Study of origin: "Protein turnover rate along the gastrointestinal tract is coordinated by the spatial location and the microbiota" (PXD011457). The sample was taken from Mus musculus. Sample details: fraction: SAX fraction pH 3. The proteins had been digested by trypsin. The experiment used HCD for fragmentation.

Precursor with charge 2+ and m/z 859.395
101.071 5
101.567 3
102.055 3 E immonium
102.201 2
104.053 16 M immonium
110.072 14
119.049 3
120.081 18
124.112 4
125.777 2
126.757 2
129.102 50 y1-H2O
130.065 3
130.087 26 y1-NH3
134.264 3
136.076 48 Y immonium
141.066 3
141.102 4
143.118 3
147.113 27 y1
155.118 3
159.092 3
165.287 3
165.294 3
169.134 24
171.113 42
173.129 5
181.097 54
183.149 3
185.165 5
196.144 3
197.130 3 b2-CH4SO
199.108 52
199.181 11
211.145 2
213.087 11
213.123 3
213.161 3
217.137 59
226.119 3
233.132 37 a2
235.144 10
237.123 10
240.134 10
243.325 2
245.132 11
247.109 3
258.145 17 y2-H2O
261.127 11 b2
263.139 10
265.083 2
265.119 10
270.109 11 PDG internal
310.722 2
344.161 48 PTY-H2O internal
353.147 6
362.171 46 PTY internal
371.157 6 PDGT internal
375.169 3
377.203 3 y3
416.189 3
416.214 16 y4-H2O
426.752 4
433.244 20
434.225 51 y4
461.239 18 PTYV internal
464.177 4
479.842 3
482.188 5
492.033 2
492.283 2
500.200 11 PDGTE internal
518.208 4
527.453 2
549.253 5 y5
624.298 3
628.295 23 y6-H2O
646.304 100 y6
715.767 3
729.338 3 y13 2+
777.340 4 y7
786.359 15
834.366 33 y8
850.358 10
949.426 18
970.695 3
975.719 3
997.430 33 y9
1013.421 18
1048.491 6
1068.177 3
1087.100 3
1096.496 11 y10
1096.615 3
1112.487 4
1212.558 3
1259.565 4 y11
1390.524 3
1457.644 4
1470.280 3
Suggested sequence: M(+15.99)LPTYVYGMPDGTEK (prob. 90%); or M(+15.99)LTPYVYGMPDGTEK (prob. 5%)
These differ by one swap of neighbours.
Modifications: oxidation on M1
Elemental formula: C76H116N16O25S2
Bond coverage: 11 of 14
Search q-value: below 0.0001
Species: Mus musculus
Measured neutral mass: 1716.775 Da
Residues whose order the peaks leave open: M1-L2, P3-T4, T13-E14